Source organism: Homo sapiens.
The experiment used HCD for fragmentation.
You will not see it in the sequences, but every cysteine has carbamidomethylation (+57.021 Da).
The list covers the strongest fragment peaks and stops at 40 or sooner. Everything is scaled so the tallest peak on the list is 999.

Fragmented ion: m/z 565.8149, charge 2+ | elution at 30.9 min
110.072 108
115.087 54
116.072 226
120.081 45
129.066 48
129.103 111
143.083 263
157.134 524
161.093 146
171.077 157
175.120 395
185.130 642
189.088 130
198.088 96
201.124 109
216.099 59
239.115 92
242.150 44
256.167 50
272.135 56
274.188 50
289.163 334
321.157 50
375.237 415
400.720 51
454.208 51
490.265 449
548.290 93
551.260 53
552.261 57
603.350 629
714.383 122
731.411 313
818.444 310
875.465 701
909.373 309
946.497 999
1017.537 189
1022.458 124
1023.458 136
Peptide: LAAGSQLDTVR
How sure: 99%
Other contenders: -
Chemical formula: C47H83N15O17 | Theoretical neutral mass: 1129.6091 Da | Bonds covered: 10 of 10 | Protein: E3 ubiquitin-protein ligase UBR4 (UBR4, Q5T4S7) | Protein positions: 974-984 | Organism: Homo sapiens | Order not fixed by the main ion series: none
Marked peaks: 115.087: internal-AA-CO, 129.066: internal-AG, 143.083: internal-AA, 157.134: a2+, 175.120: y1+, 185.130: b2+, 198.088: internal-SQ-H2O, 201.124: internal-TV, 216.099: internal-SQ, 242.150: internal-QL, 256.167: b3+, 274.188: y2+, 375.237: y3+, 400.720: y7-H2O++, 490.265: y4+, 603.350: y5+, 714.383: y6-NH3+, 731.411: y6+, 818.444: y7+, 875.465: y8+, 946.497: y9+, 1017.537: y10+